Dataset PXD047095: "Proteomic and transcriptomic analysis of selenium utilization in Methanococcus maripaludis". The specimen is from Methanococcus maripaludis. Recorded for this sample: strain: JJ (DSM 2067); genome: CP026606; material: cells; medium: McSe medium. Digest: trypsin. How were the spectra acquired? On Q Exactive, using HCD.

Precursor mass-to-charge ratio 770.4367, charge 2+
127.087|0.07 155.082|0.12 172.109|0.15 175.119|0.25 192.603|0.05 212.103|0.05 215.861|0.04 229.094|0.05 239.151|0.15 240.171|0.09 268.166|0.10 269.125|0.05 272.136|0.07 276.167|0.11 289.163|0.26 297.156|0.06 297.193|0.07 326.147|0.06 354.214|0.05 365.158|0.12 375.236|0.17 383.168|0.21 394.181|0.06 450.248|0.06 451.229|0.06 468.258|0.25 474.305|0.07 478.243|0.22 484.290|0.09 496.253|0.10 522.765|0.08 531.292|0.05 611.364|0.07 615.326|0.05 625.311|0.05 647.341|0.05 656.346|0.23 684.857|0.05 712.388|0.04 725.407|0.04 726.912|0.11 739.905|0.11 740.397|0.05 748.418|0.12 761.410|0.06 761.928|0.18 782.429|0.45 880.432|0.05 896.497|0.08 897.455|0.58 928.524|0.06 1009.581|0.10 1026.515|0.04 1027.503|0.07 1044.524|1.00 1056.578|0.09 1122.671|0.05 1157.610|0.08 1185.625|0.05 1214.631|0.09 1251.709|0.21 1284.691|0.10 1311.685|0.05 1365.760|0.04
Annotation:
m/z 175.119: y1
m/z 239.151: b2-NH3
m/z 272.136: y2-NH3
m/z 289.163: y2
m/z 484.290: b4
m/z 531.292: y4
m/z 712.388: y12-NH3^2+
m/z 761.928: parent-NH3^2+
m/z 896.497: b8
m/z 928.524: y8
m/z 1009.581: b9
m/z 1056.578: y9
m/z 1122.671: b10
m/z 1185.625: y10
m/z 1251.709: b11
m/z 1284.691: y11
m/z 1365.760: b12
Match: VRVEQGNLIIENR
Probability correct: 99%
Competing matches: none
Modified residues: none
Error: +3.9 ppm
Intensity explained: 24%
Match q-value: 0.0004
Precursor neutral mass: 1538.859 Da
Order taken from the database: V1-R2, G6-L8